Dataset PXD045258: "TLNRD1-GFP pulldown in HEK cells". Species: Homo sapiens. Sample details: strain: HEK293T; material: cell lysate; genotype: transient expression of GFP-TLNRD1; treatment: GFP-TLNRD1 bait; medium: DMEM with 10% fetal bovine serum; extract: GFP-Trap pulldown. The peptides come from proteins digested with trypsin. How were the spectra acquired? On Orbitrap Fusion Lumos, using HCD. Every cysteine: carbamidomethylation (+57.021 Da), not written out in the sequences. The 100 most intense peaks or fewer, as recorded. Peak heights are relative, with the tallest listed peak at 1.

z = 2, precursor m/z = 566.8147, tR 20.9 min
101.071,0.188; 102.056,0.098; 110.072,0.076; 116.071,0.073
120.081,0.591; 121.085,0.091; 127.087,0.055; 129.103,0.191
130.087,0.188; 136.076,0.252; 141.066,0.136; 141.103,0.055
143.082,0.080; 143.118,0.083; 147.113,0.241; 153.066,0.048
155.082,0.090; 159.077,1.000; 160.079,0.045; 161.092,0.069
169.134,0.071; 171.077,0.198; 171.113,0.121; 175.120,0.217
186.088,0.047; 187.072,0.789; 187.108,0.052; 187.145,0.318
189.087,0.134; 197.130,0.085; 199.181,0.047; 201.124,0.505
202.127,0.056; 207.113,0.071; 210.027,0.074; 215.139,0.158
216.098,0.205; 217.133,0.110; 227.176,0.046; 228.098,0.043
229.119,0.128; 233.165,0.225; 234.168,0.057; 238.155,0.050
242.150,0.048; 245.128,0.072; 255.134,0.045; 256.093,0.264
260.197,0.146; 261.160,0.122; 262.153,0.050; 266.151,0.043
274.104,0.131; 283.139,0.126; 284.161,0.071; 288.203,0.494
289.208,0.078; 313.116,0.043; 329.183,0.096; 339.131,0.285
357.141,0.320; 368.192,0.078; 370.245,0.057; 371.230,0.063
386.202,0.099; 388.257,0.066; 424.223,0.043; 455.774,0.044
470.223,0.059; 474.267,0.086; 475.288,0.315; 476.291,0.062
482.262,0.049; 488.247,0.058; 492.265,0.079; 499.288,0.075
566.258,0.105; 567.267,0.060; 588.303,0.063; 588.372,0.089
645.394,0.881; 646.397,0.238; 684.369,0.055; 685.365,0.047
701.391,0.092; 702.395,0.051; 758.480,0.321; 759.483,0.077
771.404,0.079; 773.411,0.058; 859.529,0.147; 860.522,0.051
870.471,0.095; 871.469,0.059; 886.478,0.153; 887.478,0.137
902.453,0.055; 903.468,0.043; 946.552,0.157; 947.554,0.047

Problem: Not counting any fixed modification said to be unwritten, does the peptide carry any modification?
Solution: No, there is none to report.

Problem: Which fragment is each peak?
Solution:
immonium Q 101.07
y1-H2O 129.10
y1-NH3 130.09
y1 147.11
a2 159.08
a2 M+1 160.08
b2 187.07
b3-H2O 256.09
y2 260.20
b3 274.10
int(LSQ) 329.18
b4-H2O 357.14
y3-H2O 370.25
y3-NH3 371.23
int(GLSQ) 386.20
y3 388.26
b5-H2O 470.22
y4 475.29
y4 M+1 476.29
y5 588.37
y6 645.39
y6 M+1 646.40
y7 758.48
y7 M+1 759.48
y8 859.53
y9 946.55
y9 M+1 947.55

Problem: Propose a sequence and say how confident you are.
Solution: DASTLGLSQIK, probability 99%